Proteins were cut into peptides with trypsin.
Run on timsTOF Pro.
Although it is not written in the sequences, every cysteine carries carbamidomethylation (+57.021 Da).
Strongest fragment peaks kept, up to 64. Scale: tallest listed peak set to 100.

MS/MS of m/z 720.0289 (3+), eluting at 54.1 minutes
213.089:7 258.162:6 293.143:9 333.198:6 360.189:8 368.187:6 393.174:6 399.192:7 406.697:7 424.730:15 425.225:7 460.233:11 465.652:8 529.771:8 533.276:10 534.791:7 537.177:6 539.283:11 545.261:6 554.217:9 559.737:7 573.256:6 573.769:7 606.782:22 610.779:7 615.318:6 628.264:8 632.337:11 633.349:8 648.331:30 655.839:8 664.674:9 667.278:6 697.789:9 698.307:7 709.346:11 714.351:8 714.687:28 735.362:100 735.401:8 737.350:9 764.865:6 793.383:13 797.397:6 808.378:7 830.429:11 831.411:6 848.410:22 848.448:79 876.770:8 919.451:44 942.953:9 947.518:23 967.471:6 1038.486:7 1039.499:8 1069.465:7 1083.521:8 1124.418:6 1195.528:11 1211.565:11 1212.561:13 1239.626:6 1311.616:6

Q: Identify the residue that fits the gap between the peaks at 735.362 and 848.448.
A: Difference 113.086, in line with leucine or isoleucine (L/I) (residue mass 113.084).

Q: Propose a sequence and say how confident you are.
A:
  KFQEVSEAYEVLSDETKR	99%

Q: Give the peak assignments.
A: 648.331 -> y5 | 735.362 -> y6 | 368.187 -> y6(2+) | 848.448 -> y7 | 424.730 -> y7(2+) | 947.518 -> y8 | 1239.626 -> y10 | 655.839 -> y11(2+) | 533.276 -> b4 | 632.337 -> b5 | 360.189 -> b6(2+) | 848.410 -> b7 | 919.451 -> b8 | 460.233 -> b8(2+) | 1211.565 -> b10 | 830.429 -> y7-18 | 831.411 -> y7-17 | 529.771 -> y9-18(2+) | 258.162 -> b2-18 | 615.318 -> b5-17 | 714.351 -> precursor-17(3+) | 1212.561 -> b10 M+1

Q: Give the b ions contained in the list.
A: b4, b5, b6, b7, b8 and b10.

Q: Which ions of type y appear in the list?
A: y5, y6, y7, y8, y10 and y11.

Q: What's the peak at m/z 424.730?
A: mz=424.730; ion=y7(2+); description=the last 7 residues (LSDETKR), charge 2+